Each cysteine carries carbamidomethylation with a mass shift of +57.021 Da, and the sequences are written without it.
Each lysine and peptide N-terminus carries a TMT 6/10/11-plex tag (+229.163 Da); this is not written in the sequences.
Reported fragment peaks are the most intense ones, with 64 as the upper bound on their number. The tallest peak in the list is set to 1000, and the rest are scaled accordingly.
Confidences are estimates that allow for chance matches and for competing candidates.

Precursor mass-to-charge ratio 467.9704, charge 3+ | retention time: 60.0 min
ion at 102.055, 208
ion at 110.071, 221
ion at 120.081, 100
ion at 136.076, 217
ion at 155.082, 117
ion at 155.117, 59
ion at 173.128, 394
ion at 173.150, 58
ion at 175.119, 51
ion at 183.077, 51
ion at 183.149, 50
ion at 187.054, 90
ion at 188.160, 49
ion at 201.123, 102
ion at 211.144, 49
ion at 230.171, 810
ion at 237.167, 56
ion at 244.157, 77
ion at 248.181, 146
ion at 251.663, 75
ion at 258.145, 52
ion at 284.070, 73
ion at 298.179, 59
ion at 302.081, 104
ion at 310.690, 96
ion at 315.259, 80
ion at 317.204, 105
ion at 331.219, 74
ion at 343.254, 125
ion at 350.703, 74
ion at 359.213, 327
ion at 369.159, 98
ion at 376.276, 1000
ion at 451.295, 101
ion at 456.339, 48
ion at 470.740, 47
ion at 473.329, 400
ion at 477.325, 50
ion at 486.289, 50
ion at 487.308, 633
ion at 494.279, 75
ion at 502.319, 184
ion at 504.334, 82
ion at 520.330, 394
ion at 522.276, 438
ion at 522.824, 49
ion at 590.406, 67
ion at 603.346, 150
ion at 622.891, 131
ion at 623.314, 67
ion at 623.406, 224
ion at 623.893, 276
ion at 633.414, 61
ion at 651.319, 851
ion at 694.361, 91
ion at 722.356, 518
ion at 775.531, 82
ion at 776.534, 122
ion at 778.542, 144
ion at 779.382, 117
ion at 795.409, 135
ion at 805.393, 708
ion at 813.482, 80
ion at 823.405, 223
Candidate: SFRPLVPK
Assignment confidence: 0.99
Calculated mass: 1400.8910 Da; Error: -1.1 ppm; Share of listed intensity explained: 27%; Cleavages seen: 5 of 7; Taxon: Canis lupus; Neutral mass: 1400.889 Da; Residues whose order the peaks leave open: F2-R3, L5-V6
Annotation: 376.276 is y1 +K, 473.329 is y2 +P, 237.167 is y2^2, 317.204 is b1 +S, 310.690 is b3^2 +FR, 359.213 is b4^2 +P, 603.346 is b3-NH3, 350.703 is b4-NH3^2, 813.482 is b5-NH3, 120.081 is imm(F), 230.171 is cleaved tag

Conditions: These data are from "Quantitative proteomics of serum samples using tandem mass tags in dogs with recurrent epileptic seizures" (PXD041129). The sample was sourced from Canis lupus. Sample details: material: serum. Protease used: trypsin. The spectra were recorded on Q Exactive.